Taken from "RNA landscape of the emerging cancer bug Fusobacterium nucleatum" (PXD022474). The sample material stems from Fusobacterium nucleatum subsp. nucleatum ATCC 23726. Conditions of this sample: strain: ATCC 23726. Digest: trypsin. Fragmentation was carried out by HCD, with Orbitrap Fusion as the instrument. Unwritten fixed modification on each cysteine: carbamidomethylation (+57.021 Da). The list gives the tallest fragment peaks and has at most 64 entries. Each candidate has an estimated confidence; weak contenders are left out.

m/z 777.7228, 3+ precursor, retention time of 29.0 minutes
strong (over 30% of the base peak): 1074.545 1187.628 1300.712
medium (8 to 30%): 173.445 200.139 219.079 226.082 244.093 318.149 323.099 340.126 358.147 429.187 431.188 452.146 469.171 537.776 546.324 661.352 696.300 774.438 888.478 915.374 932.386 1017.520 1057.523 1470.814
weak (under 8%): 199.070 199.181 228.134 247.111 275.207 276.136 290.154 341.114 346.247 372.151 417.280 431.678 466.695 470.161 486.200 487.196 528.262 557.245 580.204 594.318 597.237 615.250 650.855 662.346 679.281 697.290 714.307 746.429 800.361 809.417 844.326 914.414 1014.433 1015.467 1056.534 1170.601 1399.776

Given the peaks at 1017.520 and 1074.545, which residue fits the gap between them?
The residue matching the gap of 57.025 is glycine (G), residue mass 57.021.

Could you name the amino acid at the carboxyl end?
The residue is lysine (K).

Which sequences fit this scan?
  ENNEQVM(+15.99)AVLIGENLDEAAKK, probability 99%

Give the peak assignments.
1074.545 (y10), 1187.628 (y11), 1300.712 (y12), 318.149 (VM(+15.99)A internal), 888.478 (y8), 661.352 (y6), 226.082 (b2-H2O), 244.093 (b2), 469.171 (b4-H2O), 340.126 (b3-H2O), 546.324 (y5), 1017.520 (y9), 932.386 (b8), 537.776 (y10++), 219.079 (M(+15.99)A internal), 1057.523 (y10-NH3), 774.438 (y7), 1470.814 (y14), 696.300 (b6-H2O), 200.139 (AK internal), 1399.776 (y13), 417.280 (y4), 346.247 (y3), 594.318 (y11++), 1056.534 (y10-H2O), 275.207 (y2), 714.307 (b6), 650.855 (y12++), 247.111 (VM(+15.99) internal), 372.151 (NEQ internal), 1170.601 (y11-NH3), 228.134 (QV internal)